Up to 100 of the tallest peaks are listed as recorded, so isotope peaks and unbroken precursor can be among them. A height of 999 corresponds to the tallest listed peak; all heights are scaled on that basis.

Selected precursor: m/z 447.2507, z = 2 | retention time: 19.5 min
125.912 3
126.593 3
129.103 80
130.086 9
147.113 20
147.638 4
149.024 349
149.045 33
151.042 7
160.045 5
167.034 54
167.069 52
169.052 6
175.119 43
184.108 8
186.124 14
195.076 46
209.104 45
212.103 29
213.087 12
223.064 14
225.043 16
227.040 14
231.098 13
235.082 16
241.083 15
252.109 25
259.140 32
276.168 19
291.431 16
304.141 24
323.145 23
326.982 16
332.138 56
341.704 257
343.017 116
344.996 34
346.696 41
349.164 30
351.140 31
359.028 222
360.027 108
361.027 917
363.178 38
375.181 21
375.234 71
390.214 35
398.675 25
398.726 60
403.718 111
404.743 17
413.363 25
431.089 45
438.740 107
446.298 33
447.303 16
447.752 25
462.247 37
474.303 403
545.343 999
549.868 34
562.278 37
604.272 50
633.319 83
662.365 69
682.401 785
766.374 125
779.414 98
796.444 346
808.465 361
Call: PNHAVVTR
Estimated confidence: almost certain
Molecular formula: C38H64N14O11; Monoisotopic mass: 892.4879 Da; Mass error: -1.2 ppm; Intensity explained: 51%; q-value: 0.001; Taxon: Homo sapiens; Observed mass: 892.487 Da
Annotated peaks: 175.119 y1 | 184.108 a2 | 195.076 b2-NH3 | 209.104 internal HA | 212.103 b2 | 252.109 internal NH | 259.140 y2-NH3 | 276.168 y2 | 323.145 internal NHA | 332.138 b3-NH3 | 341.704 y6²⁺ | 349.164 b3 | 375.234 y3 | 390.214 y7-NH3²⁺ | 398.726 y7²⁺ | 438.740 precursor-NH3²⁺ | 474.303 y4 | 545.343 y5 | 682.401 y6 | 779.414 y7-NH3 | 796.444 y7

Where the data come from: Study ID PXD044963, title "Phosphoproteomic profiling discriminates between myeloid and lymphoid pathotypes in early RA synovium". Taxonomy: Homo sapiens. The protease here was trypsin. These spectra were measured on Q Exactive.